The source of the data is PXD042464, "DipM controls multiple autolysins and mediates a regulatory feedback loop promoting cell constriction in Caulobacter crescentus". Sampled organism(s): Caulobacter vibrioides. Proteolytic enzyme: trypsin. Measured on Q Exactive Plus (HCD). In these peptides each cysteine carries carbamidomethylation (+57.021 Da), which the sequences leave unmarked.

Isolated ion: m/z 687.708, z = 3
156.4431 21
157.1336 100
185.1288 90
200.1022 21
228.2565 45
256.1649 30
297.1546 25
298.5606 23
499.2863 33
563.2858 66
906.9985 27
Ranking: {"IAAAQAAGLFKDEIVPM[+15.9949]ATK": 0.60}
Precursor neutral mass: 2060.102 Da
Ions assigned:
a_2: 157.13
b_2: 185.13
internal AQ: 200.10
b_3: 256.16
y_5-64: 499.29
y_5: 563.29